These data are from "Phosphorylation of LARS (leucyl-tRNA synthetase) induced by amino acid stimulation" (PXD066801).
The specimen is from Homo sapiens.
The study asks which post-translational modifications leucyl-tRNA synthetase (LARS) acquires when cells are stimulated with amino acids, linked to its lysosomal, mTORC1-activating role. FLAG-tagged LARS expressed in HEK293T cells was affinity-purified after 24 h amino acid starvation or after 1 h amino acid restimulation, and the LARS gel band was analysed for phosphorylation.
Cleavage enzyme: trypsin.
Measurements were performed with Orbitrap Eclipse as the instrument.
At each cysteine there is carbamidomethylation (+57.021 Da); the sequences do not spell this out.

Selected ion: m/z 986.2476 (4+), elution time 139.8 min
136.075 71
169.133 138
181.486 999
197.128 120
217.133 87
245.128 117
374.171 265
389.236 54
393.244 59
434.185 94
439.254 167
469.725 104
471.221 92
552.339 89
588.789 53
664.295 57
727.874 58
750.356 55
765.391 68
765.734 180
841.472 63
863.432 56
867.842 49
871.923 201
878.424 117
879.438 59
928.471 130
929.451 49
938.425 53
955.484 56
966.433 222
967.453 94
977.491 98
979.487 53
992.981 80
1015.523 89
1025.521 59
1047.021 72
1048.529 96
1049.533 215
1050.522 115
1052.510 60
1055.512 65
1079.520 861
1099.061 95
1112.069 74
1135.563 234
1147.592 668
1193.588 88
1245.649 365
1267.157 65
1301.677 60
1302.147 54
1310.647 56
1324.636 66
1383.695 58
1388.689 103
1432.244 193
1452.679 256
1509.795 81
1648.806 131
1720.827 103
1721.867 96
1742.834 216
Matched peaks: -
Sequences that fit: no confident match
Neutral mass: 3940.961 Da